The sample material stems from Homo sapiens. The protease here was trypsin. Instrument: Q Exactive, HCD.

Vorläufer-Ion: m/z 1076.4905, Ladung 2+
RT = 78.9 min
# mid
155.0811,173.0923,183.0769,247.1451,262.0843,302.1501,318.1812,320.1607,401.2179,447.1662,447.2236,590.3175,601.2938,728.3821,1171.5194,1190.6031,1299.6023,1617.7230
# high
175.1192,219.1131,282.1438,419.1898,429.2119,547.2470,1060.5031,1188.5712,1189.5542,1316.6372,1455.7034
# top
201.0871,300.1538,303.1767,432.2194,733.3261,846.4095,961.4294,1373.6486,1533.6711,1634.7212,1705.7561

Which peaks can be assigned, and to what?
[(175.1192, "y1 +R"), (303.1767, "y2 +Q"), (432.2194, "y3 +E"), (547.2470, "y4 +D"), (733.3261, "y5 +W"), (846.4095, "y6 +I"), (961.4294, "y7 +D"), (1060.5031, "y8 +V"), (1188.5712, "y9 +Q"), (1373.6486, "y11 +GQ"), (1533.6711, "y12 +C(+57.02)"), (1634.7212, "y13 +T"), (1705.7561, "y14 +A"), (201.0871, "b2 +EA"), (300.1538, "b3 +V"), (447.2236, "b4 +F"), (1299.6023, "y10-NH3"), (183.0769, "b2-H2O"), (282.1438, "b3-H2O"), (429.2119, "b4-H2O"), (601.2938, "b6-H2O"), (173.0923, "a2"), (219.1131, "internal FA"), (247.1451, "internal VF"), (262.0843, "internal TC(+57.02)"), (302.1501, "internal FAT-H2O"), (318.1812, "internal AVF"), (320.1607, "internal FAT"), (447.1662, "internal TC(+57.02)GQ")]

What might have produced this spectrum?
  EAVFATC(+57.02)GQQVDIWDEQR (99%)